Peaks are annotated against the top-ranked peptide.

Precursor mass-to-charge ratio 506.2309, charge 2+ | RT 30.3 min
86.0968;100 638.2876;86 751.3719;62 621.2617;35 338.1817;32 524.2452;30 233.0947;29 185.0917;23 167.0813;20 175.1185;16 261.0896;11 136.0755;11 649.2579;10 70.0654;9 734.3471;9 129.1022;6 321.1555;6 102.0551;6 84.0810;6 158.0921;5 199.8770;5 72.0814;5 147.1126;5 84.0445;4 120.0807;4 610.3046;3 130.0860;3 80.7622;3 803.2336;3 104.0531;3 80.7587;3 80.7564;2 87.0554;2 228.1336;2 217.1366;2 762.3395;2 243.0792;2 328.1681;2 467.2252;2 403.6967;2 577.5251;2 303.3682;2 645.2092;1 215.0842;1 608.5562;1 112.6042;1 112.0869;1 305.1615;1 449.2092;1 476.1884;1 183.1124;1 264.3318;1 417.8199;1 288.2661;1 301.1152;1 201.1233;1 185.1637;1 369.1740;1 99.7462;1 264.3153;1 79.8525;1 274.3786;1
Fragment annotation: {"84.0445": "imm E-H2O", "86.0968": "imm L/I", "87.0554": "imm N", "102.0551": "a1", "104.0531": "imm M", "112.0869": "imm R-NH3", "136.0755": "imm Y", "158.0921": "y1-NH3", "175.1185": "y1", "228.1336": "int IN", "233.0947": "a2", "243.0792": "b2-H2O", "261.0896": "b2", "301.1152": "int NGE", "321.1555": "y2-NH3", "338.1817": "y2", "449.2092": "y3-H2O", "467.2252": "y3", "524.2452": "y4", "621.2617": "y5-NH3", "638.2876": "y5", "734.3471": "y6-NH3", "751.3719": "y6"}
Ranking: {"EMINGEYR": "almost certain"}
PTMs: none | Calculated mass: 1010.4491 Da | Explained intensity: 76% | Backbone bonds with an ion: 6 of 7 | Protein's organism: Schistosoma mansoni | Precursor neutral mass: 1010.447 Da | Stretches of unproven order: E1-M2

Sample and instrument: Sample species: Schistosoma mansoni. Sample conditions: material: esophageal fragment of adult worm; time: adult, 45 days after mouse infection. Digestion enzyme: trypsin. The peptides were measured on Q Exactive HF.